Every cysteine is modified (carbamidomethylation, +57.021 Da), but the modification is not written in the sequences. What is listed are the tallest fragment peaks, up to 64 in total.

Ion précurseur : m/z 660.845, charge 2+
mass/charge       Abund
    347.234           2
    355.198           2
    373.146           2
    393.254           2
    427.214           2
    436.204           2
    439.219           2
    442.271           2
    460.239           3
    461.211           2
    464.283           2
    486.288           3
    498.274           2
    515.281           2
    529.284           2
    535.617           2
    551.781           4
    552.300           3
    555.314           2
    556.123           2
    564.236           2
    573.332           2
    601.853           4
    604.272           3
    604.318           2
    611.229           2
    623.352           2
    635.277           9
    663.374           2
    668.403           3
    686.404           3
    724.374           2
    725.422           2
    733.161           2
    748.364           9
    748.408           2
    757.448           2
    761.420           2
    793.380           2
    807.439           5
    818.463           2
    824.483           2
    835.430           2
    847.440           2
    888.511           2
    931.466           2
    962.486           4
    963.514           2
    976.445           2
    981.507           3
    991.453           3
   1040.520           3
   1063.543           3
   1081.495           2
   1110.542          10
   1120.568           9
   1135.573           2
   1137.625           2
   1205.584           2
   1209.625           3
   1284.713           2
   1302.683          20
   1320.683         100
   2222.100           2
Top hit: SLGTK(+86.04)LAEEMR
Posterior probability: 90%
Modified residues: hydroxyisobutyrylation on K5
Molecular formula: C55H97N15O20S
Matched intensity: 53%
Cleavages seen: 6 of 10
Organism: Mus musculus
Observed mass: 1319.675 Da
What each peak is:
551.781	y9-H2O++
555.314	b5-H2O
564.236	y4
573.332	b5
635.277	y5
668.403	b6-H2O
686.404	b6
748.364	y6
757.448	b7
962.486	y7
1063.543	y8
1120.568	y9
1320.683	precursor

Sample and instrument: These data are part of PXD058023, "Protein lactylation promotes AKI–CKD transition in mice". The sample under study is from Mus musculus. Experimental condition: material: kidney. Digestion protease: trypsin. Spectra were acquired on timsTOF Pro. Charge deconvolution was applied to those fragments whose charge was readable.